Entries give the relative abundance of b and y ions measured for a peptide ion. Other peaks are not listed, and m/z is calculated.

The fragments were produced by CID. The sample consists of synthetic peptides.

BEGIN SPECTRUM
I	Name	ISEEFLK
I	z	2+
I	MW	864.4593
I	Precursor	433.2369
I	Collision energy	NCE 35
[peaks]
'147.113': 4 [y1+]
'201.123': 32 [b2+]
'260.197': 2 [y2+]
'407.265': 5 [y3+]
'459.209': 1 [b4+]
'536.308': 10 [y4+]
'606.277': 2 [b5+]
'665.350': 100 [y5+]
'719.361': 5 [b6+]
'752.383': 97 [y6+]
END SPECTRUM

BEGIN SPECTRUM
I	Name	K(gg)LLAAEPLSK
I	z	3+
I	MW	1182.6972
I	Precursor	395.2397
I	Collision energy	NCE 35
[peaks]
'147.113': 5 [y1+]
'222.644': 49 [y4++]
'234.145': 5 [y2+]
'235.160': 12 [b3++]
'270.679': 15 [b4++]
'287.166': 5 [y5++]
'306.197': 16 [b5++]
'322.684': 18 [y6++]
'347.229': 7 [y3+]
'356.229': 39 [b2+]
'358.203': 42 [y7++]
'370.719': 100 [b6++]
'414.745': 12 [y8++]
'419.245': 17 [b7++]
'444.282': 90 [y4+]
'469.313': 30 [b3+]
'471.287': 12 [y9++]
'475.787': 6 [b8++]
'519.303': 6 [b9++]
'540.350': 15 [b4+]
'573.324': 21 [y5+]
'611.388': 16 [b5+]
'644.361': 17 [y6+]
'715.398': 17 [y7+]
'740.430': 15 [b6+]
END SPECTRUM

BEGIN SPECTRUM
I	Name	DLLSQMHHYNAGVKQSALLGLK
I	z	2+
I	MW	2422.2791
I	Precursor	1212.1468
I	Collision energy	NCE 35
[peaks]
'429.234': 2 [b4+]
'430.302': 9 [y4+]
'543.386': 9 [y5+]
'557.293': 3 [b5+]
'592.872': 1 [y12++]
'614.424': 6 [y6+]
'684.312': 5 [b12++]
'688.333': 6 [b6+]
'701.456': 16 [y7+]
'731.425': 1 [y14++]
'733.846': 1 [b13++]
'797.893': 16 [b14++]
'799.954': 8 [y15++]
'825.392': 28 [b7+]
'829.514': 16 [y8+]
'861.923': 3 [b15++]
'868.484': 27 [y16++]
'905.439': 2 [b16++]
'934.004': 24 [y17++]
'940.957': 7 [b17++]
'957.609': 31 [y9+]
'962.451': 43 [b8+]
'997.499': 14 [b18++]
'1041.549': 30 [y19++]
'1054.041': 44 [b19++]
'1056.678': 11 [y10+]
'1082.552': 30 [b20++]
'1098.091': 15 [y20++]
'1113.699': 28 [y11+]
'1125.515': 59 [b9+]
'1139.094': 86 [b21++]
'1154.633': 100 [y21++]
'1184.736': 20 [y12+]
'1239.557': 25 [b10+]
'1298.779': 32 [y13+]
'1310.595': 32 [b11+]
'1367.616': 12 [b12+]
'1461.842': 46 [y14+]
'1466.685': 52 [b13+]
'1594.779': 16 [b14+]
'1598.901': 47 [y15+]
'1722.838': 3 [b15+]
'1735.960': 16 [y16+]
'1809.870': 2 [b16+]
'1867.001': 3 [y17+]
'1880.907': 6 [b17+]
'1993.991': 10 [b18+]
'1995.059': 7 [y18+]
END SPECTRUM

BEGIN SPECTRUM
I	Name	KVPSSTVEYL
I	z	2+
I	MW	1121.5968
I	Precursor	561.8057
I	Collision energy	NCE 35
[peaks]
'228.171': 22 [b2+]
'250.147': 1 [b5++]
'295.165': 45 [y2+]
'325.223': 2 [b3+]
'412.255': 5 [b4+]
'414.727': 6 [b8++]
'424.208': 12 [y3+]
'496.258': 100 [b9++]
'499.287': 6 [b5+]
'523.276': 6 [y4+]
'600.335': 7 [b6+]
'624.324': 6 [y5+]
'699.404': 30 [b7+]
'711.356': 2 [y6+]
'798.388': 4 [y7+]
'828.446': 94 [b8+]
'895.441': 79 [y8+]
'991.509': 54 [b9+]
END SPECTRUM

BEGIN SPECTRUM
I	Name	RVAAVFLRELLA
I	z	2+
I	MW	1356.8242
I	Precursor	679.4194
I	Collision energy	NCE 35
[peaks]
'203.139': 2 [y2+]
'256.177': 2 [b2+]
'316.223': 2 [y3+]
'327.214': 2 [b3+]
'357.729': 2 [y6++]
'379.240': 2 [b7++]
'398.251': 6 [b4+]
'445.266': 2 [y4+]
'457.290': 31 [b8++]
'480.797': 5 [y8++]
'497.319': 17 [b5+]
'516.316': 4 [y9++]
'521.811': 45 [b9++]
'551.835': 2 [y10++]
'578.353': 59 [b10++]
'601.367': 13 [y5+]
'634.896': 100 [b11++]
'644.388': 69 [b6+]
'714.451': 8 [y6+]
'757.472': 19 [b7+]
'861.519': 12 [y7+]
'913.573': 3 [b8+]
'960.588': 8 [y8+]
'1031.625': 7 [y9+]
'1102.662': 25 [y10+]
'1155.700': 5 [b10+]
'1201.730': 28 [y11+]
END SPECTRUM

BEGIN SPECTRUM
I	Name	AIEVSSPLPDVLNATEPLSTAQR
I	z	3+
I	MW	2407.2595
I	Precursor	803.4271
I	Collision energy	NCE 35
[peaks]
'303.178': 1 [y2+]
'314.171': 9 [b3+]
'338.193': 2 [y6++]
'374.215': 4 [y3+]
'386.719': 9 [y7++]
'413.239': 7 [b4+]
'451.241': 3 [y8++]
'475.262': 13 [y4+]
'500.271': 12 [b5+]
'501.764': 3 [y9++]
'537.283': 4 [y10++]
'562.294': 11 [y5+]
'587.304': 18 [b6+]
'594.304': 6 [y11++]
'650.846': 12 [y12++]
'675.378': 8 [y6+]
'684.356': 6 [b7+]
'700.381': 15 [y13++]
'757.894': 9 [y14++]
'772.431': 100 [y7+]
'862.963': 2 [y16++]
'894.493': 9 [b9+]
'901.474': 11 [y8+]
'911.489': 52 [y17++]
'955.005': 19 [y18++]
'998.521': 25 [y19++]
'1002.521': 23 [y9+]
'1009.520': 5 [b10+]
'1048.055': 13 [y20++]
'1073.559': 15 [y10+]
'1108.589': 7 [b11+]
'1112.576': 12 [y21++]
'1169.118': 1 [y22++]
'1187.601': 6 [y11+]
'1221.672': 7 [b12+]
'1300.686': 3 [y12+]
'1335.715': 1 [b13+]
'1406.753': 3 [b14+]
'1507.800': 2 [b15+]
'1636.843': 6 [b16+]
END SPECTRUM

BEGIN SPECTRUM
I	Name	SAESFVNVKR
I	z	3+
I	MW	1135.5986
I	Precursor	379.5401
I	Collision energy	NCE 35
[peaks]
'159.076': 11 [b2+]
'258.666': 1 [y4++]
'288.119': 2 [b3+]
'308.200': 2 [y5++]
'425.251': 16 [y7++]
'489.772': 100 [y8++]
'516.325': 2 [y4+]
'525.291': 5 [y9++]
END SPECTRUM

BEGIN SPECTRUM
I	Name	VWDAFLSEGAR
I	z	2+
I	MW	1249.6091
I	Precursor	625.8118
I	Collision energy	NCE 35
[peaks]
'246.156': 3 [y2+]
'286.155': 30 [b2+]
'303.178': 18 [y3+]
'401.182': 28 [b3+]
'432.220': 23 [y4+]
'472.219': 25 [b4+]
'519.252': 72 [y5+]
'576.278': 14 [y10++]
'619.287': 7 [b5+]
'632.336': 41 [y6+]
'732.372': 42 [b6+]
'779.405': 54 [y7+]
'819.404': 10 [b7+]
'850.442': 29 [y8+]
'948.446': 11 [b8+]
'965.469': 100 [y9+]
'1005.468': 3 [b9+]
'1076.505': 6 [b10+]
'1151.548': 2 [y10+]
END SPECTRUM

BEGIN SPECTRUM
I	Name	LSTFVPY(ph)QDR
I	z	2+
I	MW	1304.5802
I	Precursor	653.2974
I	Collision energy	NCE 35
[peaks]
'379.647': 4 [y5++]
'429.181': 3 [y6++]
'449.239': 5 [b4+]
'502.716': 2 [y7++]
'548.308': 27 [b5+]
'553.239': 9 [y8++]
'596.755': 1 [y9++]
'645.361': 5 [b6+]
'758.287': 100 [y5+]
'857.355': 28 [y6+]
'1004.424': 5 [y7+]
END SPECTRUM

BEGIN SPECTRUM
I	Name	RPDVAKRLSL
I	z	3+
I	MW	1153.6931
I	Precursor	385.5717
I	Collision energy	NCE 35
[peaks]
'132.102': 4 [y1+]
'219.134': 5 [y2+]
'254.161': 15 [b2+]
'270.150': 2 [b5++]
'308.711': 11 [y5++]
'344.229': 28 [y6++]
'369.188': 93 [b3+]
'393.763': 100 [y7++]
'412.248': 9 [b7++]
'451.277': 11 [y8++]
'468.257': 29 [b4+]
'488.319': 16 [y4+]
'499.803': 9 [y9++]
'512.307': 20 [b9++]
'539.294': 12 [b5+]
'616.414': 27 [y5+]
'687.451': 11 [y6+]
END SPECTRUM